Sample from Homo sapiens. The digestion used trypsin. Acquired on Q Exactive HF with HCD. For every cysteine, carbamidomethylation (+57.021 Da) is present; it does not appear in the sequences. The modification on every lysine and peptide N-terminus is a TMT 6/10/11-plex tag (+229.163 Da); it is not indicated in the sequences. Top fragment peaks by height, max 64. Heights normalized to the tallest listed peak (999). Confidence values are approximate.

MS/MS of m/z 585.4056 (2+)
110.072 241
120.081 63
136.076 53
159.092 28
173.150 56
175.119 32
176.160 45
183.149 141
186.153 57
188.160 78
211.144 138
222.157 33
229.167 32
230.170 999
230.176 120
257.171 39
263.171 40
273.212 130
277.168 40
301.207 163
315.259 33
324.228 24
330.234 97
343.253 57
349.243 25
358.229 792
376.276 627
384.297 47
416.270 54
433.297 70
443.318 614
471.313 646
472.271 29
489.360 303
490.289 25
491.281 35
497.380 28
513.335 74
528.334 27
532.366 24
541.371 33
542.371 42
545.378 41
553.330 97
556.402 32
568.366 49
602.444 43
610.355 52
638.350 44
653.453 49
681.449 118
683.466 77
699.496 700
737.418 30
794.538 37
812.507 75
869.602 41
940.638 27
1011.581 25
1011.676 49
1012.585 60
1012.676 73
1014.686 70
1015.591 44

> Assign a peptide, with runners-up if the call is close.
AGIPIIK - firm

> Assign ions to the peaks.
376.28,y1
489.36,y2
602.44,y3
699.50,y4
869.60,y6
301.21,b1
358.23,b2
471.31,b3
568.37,b4
681.45,b5
794.54,b6
273.21,a1
330.23,a2
443.32,a3
653.45,a5
183.15,int. IP-CO
211.14,int. IP
324.23,int. IPI
230.17,cleaved tag

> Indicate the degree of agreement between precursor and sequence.
Calc. m/z 585.4047, error +1.5 ppm.

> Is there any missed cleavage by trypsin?
Missed cleavages: none.

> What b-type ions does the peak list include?
b1, b2, b3, b4, b5 and b6.

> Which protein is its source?
Son of sevenless homolog 1 (SOS1, Q07889), residues 596 to 602.